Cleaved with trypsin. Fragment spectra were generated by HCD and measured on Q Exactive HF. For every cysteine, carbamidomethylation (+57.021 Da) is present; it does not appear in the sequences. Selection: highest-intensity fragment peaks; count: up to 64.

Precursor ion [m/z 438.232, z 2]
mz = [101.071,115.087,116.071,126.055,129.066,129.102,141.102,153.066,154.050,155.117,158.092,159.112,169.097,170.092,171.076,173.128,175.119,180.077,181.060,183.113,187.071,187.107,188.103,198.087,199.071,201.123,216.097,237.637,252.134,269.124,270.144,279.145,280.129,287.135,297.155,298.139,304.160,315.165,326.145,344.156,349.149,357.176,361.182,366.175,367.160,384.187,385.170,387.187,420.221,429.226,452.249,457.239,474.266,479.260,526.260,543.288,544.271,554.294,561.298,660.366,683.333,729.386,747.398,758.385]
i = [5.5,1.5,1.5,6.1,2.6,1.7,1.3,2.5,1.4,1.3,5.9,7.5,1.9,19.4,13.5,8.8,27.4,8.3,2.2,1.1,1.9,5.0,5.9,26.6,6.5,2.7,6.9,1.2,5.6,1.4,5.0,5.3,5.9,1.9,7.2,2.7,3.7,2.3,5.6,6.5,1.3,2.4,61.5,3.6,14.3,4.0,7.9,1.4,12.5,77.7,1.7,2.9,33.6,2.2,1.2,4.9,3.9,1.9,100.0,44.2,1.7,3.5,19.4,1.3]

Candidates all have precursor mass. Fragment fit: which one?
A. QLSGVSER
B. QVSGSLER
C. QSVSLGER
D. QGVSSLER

Candidate C. Match counts for b and y ions: 3 for A, 5 for B, 10 for C and 3 for D.

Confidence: 99%
Peak assignments:
m/z 175.12: y1
m/z 304.16: y2
m/z 361.18: y3
m/z 474.27: y4
m/z 237.64: y4^2
m/z 561.30: y5
m/z 660.37: y6
m/z 747.40: y7
m/z 216.10: b2
m/z 315.17: b3
m/z 158.09: y1-NH3
m/z 287.14: y2-NH3
m/z 344.16: y3-NH3
m/z 457.24: y4-NH3
m/z 543.29: y5-H2O
m/z 544.27: y5-NH3
m/z 729.39: y7-H2O
m/z 198.09: b2-H2O
m/z 199.07: b2-NH3
m/z 297.16: b3-H2O
m/z 298.14: b3-NH3
m/z 384.19: b4-H2O
m/z 385.17: b4-NH3
m/z 554.29: b6-H2O
m/z 683.33: b7-H2O
m/z 101.07: a1
m/z 188.10: a2
m/z 429.23: parent-H2O^2
m/z 159.11: internal-SV-CO
m/z 169.10: internal-SV-H2O
m/z 173.13: internal-SL-CO
m/z 183.11: internal-SL-H2O
m/z 187.07: internal-GE
m/z 187.11: internal-SV
m/z 201.12: internal-SL
m/z 387.19: internal-SLGE